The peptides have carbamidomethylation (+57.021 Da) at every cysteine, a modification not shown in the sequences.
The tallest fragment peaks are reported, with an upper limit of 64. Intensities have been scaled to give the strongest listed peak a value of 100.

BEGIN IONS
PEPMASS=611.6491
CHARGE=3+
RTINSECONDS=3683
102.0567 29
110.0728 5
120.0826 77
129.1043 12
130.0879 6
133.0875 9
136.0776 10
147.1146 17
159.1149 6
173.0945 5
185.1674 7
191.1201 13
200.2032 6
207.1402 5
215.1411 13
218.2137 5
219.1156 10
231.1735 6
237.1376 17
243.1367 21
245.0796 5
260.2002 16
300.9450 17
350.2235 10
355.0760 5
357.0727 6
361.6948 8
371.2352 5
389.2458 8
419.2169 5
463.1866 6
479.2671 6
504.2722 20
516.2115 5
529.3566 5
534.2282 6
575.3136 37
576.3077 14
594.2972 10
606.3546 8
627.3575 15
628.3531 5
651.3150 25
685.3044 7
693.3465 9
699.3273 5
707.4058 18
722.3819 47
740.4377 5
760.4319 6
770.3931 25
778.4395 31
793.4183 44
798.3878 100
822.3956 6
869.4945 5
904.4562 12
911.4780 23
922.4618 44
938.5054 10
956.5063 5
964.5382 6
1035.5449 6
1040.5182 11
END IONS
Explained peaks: y1 (147.1146), y2 (260.2002), y3 (389.2458), y4 (504.2722), y5 (575.3136), y6 (722.3819), y6²⁺ (361.6948), y7 (793.4183), y8 (922.4618), y9 (1035.5449), b2 (237.1376), b3 (350.2235), b4 (479.2671), b5 (594.2972), b6 (651.3150), b7 (798.3878), b8 (911.4780), b9 (1040.5182), y1-H2O (129.1043), y1-NH3 (130.0879), y3-H2O (371.2352), y8-H2O (904.4562), a7 (770.3931), internal AF-CO (191.1201), internal IE-CO (215.1411), internal AF (219.1156), internal IE (243.1367), internal EN(+0.98) (245.0796), internal FADE (463.1866), imm(E) (102.0567), imm(H) (110.0728), imm(F) (120.0826)
Best match: VHIEN(+0.98)GFIEAFADELK, very high, 99%
Mods: deamidation on N5
Chemical formula: C84H125N19O27
Calculated monoisotopic mass: 1831.8992 Da
Mass error: +14.3 ppm
Matched intensity: 72%
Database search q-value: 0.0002
Protein: UDP-N-acetylglucosamine 1-carboxyvinyltransferase (murA, A0AAW9JLJ6)
Protein's organism: Carnobacterium maltaromaticum

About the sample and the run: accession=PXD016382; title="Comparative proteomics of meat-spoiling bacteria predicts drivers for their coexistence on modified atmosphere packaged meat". Sample details: material: bacterial cells; medium: meat simulation medium; time: exponential growth phase. The proteins underwent trypsin digestion. Acquired on Q Exactive HF-X with HCD.